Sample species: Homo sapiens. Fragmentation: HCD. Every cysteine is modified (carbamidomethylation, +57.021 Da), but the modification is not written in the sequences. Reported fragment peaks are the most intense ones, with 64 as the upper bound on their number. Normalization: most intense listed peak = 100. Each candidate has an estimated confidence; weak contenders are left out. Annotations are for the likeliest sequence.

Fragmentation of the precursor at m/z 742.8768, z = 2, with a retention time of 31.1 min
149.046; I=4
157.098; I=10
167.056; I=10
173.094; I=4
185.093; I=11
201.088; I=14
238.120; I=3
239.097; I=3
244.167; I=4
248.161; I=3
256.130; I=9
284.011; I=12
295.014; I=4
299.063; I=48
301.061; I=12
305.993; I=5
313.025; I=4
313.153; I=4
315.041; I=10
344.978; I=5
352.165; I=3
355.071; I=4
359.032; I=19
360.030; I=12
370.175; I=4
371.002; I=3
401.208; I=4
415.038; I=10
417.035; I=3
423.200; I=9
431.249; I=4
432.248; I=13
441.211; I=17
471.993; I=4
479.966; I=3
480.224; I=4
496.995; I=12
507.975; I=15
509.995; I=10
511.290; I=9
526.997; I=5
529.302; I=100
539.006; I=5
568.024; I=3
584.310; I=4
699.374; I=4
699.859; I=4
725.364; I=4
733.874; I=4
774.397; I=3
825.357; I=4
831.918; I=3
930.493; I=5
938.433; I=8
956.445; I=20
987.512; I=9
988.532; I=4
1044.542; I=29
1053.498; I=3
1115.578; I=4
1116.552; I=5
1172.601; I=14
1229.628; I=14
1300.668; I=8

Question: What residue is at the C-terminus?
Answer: That is lysine (K).

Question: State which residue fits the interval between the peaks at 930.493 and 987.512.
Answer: The residue matching the gap of 57.019 is glycine (G), residue mass 57.021.

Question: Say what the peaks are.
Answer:
m/z 248.16: y2 +TK
m/z 432.25: y4 +PS
m/z 529.30: y5 +P
m/z 930.49: y10
m/z 987.51: y11 +G
m/z 1044.54: y12 +G
m/z 1115.58: y13 +A
m/z 1172.60: y14 +G
m/z 1229.63: y15 +G
m/z 1300.67: y16 +A
m/z 185.09: b2 +SP
m/z 256.13: b3 +A
m/z 313.15: b4 +G
m/z 370.18: b5 +G
m/z 441.21: b6 +A
m/z 956.45: b13
m/z 1053.50: b14 +P
m/z 511.29: y5-H2O
m/z 238.12: b3-H2O
m/z 352.17: b5-H2O
m/z 423.20: b6-H2O
m/z 480.22: b7-H2O
m/z 825.36: b12-H2O
m/z 938.43: b13-H2O
m/z 157.10: a2
m/z 733.87: p-H2O^2+

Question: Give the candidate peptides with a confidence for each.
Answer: SPAGGAGGGSSGLPPSTK
Confidence: confident
Not ruled out: n/a

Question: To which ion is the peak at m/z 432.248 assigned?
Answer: That's y4 at m/z 432.248, in other words the last 4 residues (PSTK), charge 1+.

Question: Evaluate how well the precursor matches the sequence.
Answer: Expected m/z 742.8706; deviation +8.3 ppm.

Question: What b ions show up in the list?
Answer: b2, b3, b4, b5, b6, b13 and b14.